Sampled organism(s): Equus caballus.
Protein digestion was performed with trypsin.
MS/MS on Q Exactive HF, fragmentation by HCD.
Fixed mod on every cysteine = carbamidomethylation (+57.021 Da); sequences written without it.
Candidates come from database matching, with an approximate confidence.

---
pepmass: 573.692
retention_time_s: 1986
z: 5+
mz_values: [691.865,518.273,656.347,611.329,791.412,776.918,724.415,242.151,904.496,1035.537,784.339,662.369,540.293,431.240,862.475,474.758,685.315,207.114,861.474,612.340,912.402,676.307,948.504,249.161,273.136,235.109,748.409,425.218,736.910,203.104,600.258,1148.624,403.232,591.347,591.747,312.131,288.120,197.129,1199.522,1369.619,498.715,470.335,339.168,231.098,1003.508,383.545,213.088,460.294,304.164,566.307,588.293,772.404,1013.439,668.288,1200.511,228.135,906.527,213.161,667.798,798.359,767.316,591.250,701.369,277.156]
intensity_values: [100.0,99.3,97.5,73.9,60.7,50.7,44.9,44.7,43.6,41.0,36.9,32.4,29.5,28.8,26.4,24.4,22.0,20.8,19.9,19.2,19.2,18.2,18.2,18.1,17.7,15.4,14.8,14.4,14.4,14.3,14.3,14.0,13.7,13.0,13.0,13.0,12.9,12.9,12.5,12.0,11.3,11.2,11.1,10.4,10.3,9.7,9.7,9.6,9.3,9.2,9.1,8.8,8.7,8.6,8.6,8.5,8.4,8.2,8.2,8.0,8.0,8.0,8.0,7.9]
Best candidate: NWRDPDQTEGLGLAYLSSHIAHVER (confidence 99%)
Mods: none
Formula: C125H190N38O40
Calculated mass: 2863.4002 Da
Intensity explained: 76%
Bond coverage: 17 of 24
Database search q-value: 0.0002
Species: Equus caballus
Precursor neutral mass: 2863.424 Da
Residues the ladder does not order: N1-D6, E9-G10, E24-R25
Assignments:
internal TE-CO: 203.10
internal AY-CO: 207.11
internal DP: 213.09
internal GLG: 228.14
internal TE: 231.10
internal AY: 235.11
internal GLA: 242.15
internal YL-CO: 249.16
a2: 273.14
internal YL: 277.16
internal TEG: 288.12
y2: 304.16
internal SSH: 312.13
y10+++: 383.55
y3: 403.23
internal LSSH: 425.22
y7++: 431.24
y8++: 474.76
b8-NH3++: 498.72
y9++: 518.27
y4: 540.29
y10-NH3++: 566.31
b10-H2O++: 591.25
b10-NH3++: 591.75
b10++: 600.26
y5: 611.33
y11++: 656.35
b12-H2O++: 676.31
b12++: 685.32
y12++: 691.87
y6: 724.42
y13++: 748.41
b6-NH3: 767.32
y14++: 776.92
b6: 784.34
y7: 861.47
b7: 912.40
y8: 948.50
b8: 1013.44
y9: 1035.54
y10: 1148.62
b10: 1199.52
b12: 1369.62